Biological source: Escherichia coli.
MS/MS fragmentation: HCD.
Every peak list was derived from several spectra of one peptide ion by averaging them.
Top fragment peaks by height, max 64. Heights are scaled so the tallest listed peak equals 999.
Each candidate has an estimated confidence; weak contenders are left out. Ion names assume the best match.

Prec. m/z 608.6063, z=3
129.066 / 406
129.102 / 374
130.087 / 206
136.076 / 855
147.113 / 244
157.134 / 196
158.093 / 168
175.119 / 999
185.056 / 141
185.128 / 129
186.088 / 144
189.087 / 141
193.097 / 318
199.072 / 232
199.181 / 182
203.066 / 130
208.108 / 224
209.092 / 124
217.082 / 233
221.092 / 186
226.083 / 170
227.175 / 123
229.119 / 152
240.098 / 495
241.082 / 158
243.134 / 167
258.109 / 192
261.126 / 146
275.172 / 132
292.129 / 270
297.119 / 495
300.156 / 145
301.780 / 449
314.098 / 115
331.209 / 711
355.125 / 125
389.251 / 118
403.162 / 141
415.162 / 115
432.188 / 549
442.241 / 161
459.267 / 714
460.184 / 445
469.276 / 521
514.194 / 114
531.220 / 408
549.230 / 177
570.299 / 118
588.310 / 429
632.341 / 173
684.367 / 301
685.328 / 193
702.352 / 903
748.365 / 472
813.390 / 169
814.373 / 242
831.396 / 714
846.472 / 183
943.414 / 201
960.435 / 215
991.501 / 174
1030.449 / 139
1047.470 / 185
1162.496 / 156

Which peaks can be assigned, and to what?
| m/z | ion |
|---|---|
| 136.08 | immonium Y |
| 157.13 | AL-CO internal |
| 158.09 | y(1)-NH3 |
| 175.12 | y(1) |
| 185.06 | DS-H2O internal |
| 185.13 | AL internal |
| 186.09 | QG internal |
| 189.09 | SE-CO internal |
| 193.10 | GY-CO internal |
| 199.07 | SE-H2O internal |
| 203.07 | DS internal |
| 217.08 | SE internal |
| 221.09 | GY internal |
| 229.12 | LD internal |
| 240.10 | b(2)-H2O |
| 241.08 | b(2)-NH3 |
| 258.11 | b(2) |
| 292.13 | GYA internal |
| 297.12 | b(3)-H2O |
| 300.16 | ALD internal |
| 331.21 | y(3) |
| 442.24 | y(4)-NH3 |
| 459.27 | y(4) |
| 460.18 | b(4)-H2O |
| 531.22 | b(5)-H2O |
| 549.23 | b(5) |
| 570.30 | y(5)-H2O |
| 588.31 | y(5) |
| 685.33 | y(6)-NH3 |
| 702.35 | y(6) |
| 813.39 | y(7)-H2O |
| 814.37 | y(7)-NH3 |
| 831.40 | y(7) |
| 943.41 | y(8)-NH3 |
| 960.44 | y(8) |
| 1030.45 | y(9)-NH3 |
| 1047.47 | y(9) |
| 1162.50 | y(10) |

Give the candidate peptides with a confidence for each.
EQGYALDSEENEQGVR
Conf.: confident, 99%

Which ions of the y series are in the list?
y1, y3, y4, y5, y6, y7, y8, y9 and y10.

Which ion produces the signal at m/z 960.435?
Ion: y(8). m/z: 960.435. Corresponds to the last 8 residues (EENEQGVR), charge 1+.

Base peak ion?
m/z 175.119 is due to y(1), that is, the last residue (R), charge 1+.

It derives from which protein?
HTH-type transcriptional regulator XynR (xynR, P77300), residues 184 to 199.